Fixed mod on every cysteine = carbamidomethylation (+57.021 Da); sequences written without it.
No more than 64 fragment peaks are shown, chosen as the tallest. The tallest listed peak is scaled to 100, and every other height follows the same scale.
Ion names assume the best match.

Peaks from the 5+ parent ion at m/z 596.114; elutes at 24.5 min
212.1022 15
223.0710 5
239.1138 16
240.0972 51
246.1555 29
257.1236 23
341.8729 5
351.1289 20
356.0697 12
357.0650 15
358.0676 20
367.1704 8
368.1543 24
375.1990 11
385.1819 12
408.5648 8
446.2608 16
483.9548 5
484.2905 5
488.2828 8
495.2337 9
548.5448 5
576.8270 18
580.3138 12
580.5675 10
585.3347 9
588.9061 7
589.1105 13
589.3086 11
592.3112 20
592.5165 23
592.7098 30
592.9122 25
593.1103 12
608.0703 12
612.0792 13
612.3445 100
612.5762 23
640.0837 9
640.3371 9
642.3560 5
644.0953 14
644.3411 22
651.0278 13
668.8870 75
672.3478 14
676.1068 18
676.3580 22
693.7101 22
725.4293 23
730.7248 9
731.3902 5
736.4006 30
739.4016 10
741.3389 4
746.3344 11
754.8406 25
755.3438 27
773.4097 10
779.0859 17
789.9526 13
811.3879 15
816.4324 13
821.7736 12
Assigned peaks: 239.1138 (b2-18), 240.0972 (b2-17), 246.1555 (y2), 257.1236 (b2), 341.8729 (y9^3), 367.1704 (b3-18), 368.1543 (b3-17), 375.1990 (y3), 385.1819 (b3), 408.5648 (y11^3), 446.2608 (y12^3), 483.9548 (y13^3), 484.2905 (y13^3+i), 488.2828 (y4), 495.2337 (b4-18), 576.8270 (y10^2), 585.3347 (y5), 592.3112 (precursor-18^5), 592.5165 (precursor-18^5+i), 612.3445 (y11^2), 642.3560 (y6), 651.0278 (y17^3), 668.8870 (y12^2), 693.7101 (y18^3), 725.4293 (y13^2), 736.4006 (y19^3), 739.4016 (y7), 754.8406 (b12-18^2), 755.3438 (b12-17^2), 779.0859 (y20^3), 789.9526 (y14^2), 811.3879 (b13-18^2), 821.7736 (y21^3)
Call: QQQQQQQQRSEELLAERKPGPLEAR via the M+1 peak [highly likely]
Matched intensity: 62%; Cleavages seen: 19 of 24; Source protein: Phostensin (PPP1R18, Q6NYC8); Observed mass: 2975.534 Da (M+1 peak)

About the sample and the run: Taxon: Homo sapiens. Proteins were cut into peptides with trypsin. Peptide fragmentation: HCD.